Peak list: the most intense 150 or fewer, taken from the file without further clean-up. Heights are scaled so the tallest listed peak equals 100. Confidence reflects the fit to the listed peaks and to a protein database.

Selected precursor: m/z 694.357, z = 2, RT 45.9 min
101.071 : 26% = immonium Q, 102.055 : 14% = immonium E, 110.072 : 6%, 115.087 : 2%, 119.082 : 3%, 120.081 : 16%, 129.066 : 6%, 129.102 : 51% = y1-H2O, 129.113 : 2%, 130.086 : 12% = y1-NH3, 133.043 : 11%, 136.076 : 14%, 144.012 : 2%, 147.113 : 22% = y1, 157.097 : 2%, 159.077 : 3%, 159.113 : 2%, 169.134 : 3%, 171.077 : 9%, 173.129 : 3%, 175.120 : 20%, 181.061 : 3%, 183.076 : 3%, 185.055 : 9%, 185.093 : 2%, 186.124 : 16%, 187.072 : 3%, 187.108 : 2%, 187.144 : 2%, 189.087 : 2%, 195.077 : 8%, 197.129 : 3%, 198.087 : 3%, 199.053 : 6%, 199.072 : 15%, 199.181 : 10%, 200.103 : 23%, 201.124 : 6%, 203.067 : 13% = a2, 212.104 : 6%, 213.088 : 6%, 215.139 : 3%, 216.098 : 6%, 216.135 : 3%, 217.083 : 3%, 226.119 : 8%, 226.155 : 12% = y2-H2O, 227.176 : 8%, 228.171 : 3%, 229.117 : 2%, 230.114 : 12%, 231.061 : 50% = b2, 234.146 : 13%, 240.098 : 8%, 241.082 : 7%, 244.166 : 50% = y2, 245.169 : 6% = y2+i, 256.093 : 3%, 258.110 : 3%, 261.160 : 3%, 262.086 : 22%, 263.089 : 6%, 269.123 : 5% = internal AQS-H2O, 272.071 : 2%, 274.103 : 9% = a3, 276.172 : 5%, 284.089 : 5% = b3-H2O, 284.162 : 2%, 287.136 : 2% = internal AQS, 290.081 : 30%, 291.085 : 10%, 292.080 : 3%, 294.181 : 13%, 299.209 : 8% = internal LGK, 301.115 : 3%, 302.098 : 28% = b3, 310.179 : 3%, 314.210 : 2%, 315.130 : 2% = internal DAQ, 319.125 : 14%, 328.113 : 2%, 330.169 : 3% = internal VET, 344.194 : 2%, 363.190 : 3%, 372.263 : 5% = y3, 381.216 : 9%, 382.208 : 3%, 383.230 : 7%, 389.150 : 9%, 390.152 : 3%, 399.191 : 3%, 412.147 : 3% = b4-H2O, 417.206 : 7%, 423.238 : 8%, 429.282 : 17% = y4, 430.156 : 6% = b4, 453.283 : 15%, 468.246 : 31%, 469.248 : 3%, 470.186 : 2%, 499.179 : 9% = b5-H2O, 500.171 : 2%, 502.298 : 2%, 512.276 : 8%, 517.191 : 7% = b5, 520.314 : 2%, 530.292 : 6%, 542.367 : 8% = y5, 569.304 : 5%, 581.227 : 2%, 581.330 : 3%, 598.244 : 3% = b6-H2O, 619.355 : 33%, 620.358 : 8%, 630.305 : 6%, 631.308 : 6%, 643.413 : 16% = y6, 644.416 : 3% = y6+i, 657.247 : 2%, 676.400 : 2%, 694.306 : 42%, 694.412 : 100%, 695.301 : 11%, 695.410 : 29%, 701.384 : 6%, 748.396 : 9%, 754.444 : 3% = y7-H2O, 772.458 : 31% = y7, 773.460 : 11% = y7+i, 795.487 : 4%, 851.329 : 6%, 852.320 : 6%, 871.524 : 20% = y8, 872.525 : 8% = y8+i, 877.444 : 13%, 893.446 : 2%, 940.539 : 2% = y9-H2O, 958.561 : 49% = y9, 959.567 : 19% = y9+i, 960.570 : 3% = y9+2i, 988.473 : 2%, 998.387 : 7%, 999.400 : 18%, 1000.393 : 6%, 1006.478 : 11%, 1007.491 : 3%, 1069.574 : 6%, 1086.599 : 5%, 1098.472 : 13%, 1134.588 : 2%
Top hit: DDAQSVETLGKPK (confidence 99%)
PTMs: none; Calculated mass: 1386.6991 Da; Matched intensity: 37%; Observed mass: 1386.699 Da

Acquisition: Taxon: Homo sapiens. Sample conditions: material: cell line; strain: CAOV3. For digestion, trypsin was used. MS/MS fragmentation: HCD.